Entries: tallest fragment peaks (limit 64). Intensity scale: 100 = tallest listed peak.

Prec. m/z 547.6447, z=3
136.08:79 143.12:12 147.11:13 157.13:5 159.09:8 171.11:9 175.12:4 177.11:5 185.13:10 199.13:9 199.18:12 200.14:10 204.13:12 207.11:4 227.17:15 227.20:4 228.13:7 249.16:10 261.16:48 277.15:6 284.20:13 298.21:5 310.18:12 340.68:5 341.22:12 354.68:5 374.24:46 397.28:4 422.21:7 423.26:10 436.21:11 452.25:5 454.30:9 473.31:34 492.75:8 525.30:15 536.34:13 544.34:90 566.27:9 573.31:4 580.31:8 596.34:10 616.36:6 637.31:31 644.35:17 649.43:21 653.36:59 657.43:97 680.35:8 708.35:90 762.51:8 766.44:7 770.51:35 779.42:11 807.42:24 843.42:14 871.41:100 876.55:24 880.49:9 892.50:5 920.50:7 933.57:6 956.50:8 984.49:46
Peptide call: M[+15.9949]RYVAAYLLAVLGGK (99%)
PTMs: oxidation on M1
Formula: C76H125N19O19S
Error: +0.2 ppm
Matched intensity: 77%
Backbone bonds with an ion: 11 of 14
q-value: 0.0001
Measured neutral mass: 1639.912 Da
Residues whose order the peaks leave open: M1-V4
Peak annotations: 136.08 Y immonium, 143.12 int. VA-CO, 147.11 y1, 157.13 int. LA-CO, 171.11 int. VA, 185.13 int. LA, 199.18 int. LL-CO, 204.13 y2, 227.17 int. LL, 228.13 int. LGG, 249.16 int. YL-CO, 261.16 y3, 277.15 int. YL, 284.20 int. LAV, 298.21 int. LLA, 341.22 int. AVLG, 354.68 b6 2+, 374.24 y4, 397.28 int. LLAV, 436.21 b7 2+, 473.31 y5, 492.75 b8 2+, 544.34 y6, 566.27 b4, 573.31 b5-CH4SO, 637.31 b5, 644.35 b6-CH4SO, 657.43 y7, 680.35 a6, 708.35 b6, 770.51 y8, 807.42 b7-CH4SO, 843.42 a7, 871.41 b7, 920.50 b8-CH4SO, 933.57 y9, 956.50 a8, 984.49 b8

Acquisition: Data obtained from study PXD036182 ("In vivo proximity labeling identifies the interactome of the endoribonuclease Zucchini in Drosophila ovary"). The sample derives from Drosophila melanogaster. Sample conditions: material: ovary; genotype: transgenic Zucchini-TurboID; treatment: bait: Zucchini-TurboID; extract: streptavidin-enriched biotinylated peptides. Protein digestion was performed with trypsin. Setup: Orbitrap Eclipse, HCD.